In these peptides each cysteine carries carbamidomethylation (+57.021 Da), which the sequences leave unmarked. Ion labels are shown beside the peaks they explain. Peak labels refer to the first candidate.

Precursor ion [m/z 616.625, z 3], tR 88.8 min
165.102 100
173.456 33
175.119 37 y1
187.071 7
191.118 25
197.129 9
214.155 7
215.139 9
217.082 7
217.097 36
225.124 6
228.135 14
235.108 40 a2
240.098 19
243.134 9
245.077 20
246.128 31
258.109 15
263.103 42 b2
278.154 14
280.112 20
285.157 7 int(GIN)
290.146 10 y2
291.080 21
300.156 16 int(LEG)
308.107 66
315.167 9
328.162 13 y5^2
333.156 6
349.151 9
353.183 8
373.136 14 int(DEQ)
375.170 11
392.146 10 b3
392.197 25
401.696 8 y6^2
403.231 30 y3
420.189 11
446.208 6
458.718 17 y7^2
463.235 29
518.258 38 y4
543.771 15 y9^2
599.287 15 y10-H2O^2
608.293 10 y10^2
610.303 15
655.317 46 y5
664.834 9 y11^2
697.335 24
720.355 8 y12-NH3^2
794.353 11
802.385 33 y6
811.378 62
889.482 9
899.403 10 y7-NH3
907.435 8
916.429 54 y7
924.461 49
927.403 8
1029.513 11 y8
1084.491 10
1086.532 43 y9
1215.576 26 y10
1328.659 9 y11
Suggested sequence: FDEQLEGINFHDIDR, 0.99
Modifications: none
Theoretical neutral mass: 1846.8486 Da
Share of listed intensity explained: 42%
Species: Fusobacterium nucleatum
Measured neutral mass: 1846.853 Da
Order not fixed by the main ion series: F1-D2

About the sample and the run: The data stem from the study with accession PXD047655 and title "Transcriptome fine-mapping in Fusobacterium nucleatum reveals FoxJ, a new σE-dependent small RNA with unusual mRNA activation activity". Biological source: Fusobacterium nucleatum subsp. nucleatum ATCC 23726. Protease: trypsin. Spectra were acquired by HCD fragmentation; the instrument was Orbitrap Fusion.